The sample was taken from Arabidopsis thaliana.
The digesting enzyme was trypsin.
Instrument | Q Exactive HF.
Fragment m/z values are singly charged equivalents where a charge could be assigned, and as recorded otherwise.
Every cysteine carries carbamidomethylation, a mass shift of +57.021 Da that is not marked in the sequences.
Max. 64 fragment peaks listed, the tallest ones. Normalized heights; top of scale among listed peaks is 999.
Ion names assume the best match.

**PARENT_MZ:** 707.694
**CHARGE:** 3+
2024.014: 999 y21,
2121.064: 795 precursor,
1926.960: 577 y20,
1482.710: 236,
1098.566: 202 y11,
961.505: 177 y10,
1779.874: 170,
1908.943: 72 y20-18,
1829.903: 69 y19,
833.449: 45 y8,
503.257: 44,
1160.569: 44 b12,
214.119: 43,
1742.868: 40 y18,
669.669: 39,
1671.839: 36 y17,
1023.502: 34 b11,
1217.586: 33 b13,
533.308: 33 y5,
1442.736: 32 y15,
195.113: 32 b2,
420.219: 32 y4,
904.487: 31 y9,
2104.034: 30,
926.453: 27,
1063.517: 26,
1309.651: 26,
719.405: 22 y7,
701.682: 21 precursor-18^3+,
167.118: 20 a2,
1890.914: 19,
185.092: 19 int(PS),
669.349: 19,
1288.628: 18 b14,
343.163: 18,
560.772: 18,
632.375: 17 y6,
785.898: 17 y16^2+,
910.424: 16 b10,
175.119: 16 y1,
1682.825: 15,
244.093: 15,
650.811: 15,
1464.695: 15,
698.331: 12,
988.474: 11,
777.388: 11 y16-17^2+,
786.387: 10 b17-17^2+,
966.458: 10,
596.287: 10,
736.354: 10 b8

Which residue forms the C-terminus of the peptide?
It is arginine (R).

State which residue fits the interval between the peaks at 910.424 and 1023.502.
With a residue mass of 113.084, leucine or isoleucine (L/I) matches the gap of 113.078.

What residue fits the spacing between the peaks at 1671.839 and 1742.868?
A difference of 71.029 is observed; it matches alanine (A), residue mass 71.037.

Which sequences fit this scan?
PPPSATQGSSIHGANSVLGSTR (high)

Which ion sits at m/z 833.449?
The identity of the m/z 833.449 peak is y8: the last 8 residues (NSVLGSTR), charge 1+.

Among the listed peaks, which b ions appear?
b2, b8, b10, b11, b12, b13 and b14.